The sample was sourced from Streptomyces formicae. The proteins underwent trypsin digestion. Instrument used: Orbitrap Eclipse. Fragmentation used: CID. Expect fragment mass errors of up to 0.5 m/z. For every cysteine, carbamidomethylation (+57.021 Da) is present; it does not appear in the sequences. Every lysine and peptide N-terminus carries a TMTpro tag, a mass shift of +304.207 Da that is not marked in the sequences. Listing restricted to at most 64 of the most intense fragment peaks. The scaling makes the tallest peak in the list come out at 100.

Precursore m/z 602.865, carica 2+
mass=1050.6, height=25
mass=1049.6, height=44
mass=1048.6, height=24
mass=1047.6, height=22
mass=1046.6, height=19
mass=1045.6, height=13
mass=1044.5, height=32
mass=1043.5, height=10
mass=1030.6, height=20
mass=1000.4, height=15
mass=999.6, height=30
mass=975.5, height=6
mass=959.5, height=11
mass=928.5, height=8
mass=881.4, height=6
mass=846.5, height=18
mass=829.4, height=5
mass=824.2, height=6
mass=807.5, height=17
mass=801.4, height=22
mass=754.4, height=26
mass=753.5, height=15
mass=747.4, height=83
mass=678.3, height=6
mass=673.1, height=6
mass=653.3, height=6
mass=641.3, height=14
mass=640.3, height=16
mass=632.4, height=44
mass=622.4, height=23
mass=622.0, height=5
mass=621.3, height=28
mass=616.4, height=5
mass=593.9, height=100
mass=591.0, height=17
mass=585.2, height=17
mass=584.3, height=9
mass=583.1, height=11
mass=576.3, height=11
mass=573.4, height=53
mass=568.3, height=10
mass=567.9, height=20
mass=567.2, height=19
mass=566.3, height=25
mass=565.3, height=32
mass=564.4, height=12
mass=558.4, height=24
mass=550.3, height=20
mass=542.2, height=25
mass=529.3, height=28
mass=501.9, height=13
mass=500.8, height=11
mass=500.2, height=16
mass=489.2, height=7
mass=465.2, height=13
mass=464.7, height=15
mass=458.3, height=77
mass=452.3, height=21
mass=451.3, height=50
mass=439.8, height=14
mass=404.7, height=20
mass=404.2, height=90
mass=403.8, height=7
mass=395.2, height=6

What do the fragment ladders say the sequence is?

Precursor m/z 602.865 at 2+ works out to 1203.715 Da neutral mass.

Start at 19.018 (water plus a proton) and follow the y series from the C-terminus:
y 458.3: +439.3 = a gap of unknown composition
y 573.4: +115.1 = D
y 801.4: +228.0 = a gap consistent with D + L/I, or E + V, or M + P, or N + N
Step from the last y ion to MH+: 403.3 = V with the terminal +304.21

b series, read from the N-terminus, beginning at a proton (1.007):
b1 404.2: +403.2 = V with the terminal +304.21
b3 632.4: +228.2 = a gap consistent with D + L/I, or E + V, or M + P, or N + N
b4 747.4: +115.0 = D
b5 846.5: +99.1 = V
b6 959.5: +113.0 = L/I
b7 1030.6: +71.1 = A
Mass difference, last b ion to MH+ minus H2O: 156.1 = R

From these steps alone: V[228.2]DVLAR. Mass does not tell L from I, so L stands for either.

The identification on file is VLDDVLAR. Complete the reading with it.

LD accounts for the 228.2 gap (calc. 228.111).
The whole peptide comes to 1203.715 Da, against 1203.715 measured.

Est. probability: 99%
Peaks accounted for: 404.2 -> b1; 458.3 -> y4; 489.2 -> a2; 573.4 -> y5; 593.9 -> precursor-H2O^2+; 632.4 -> b3; 747.4 -> b4; 801.4 -> y7; 829.4 -> b5-NH3; 846.5 -> b5; 959.5 -> b6; 1030.6 -> b7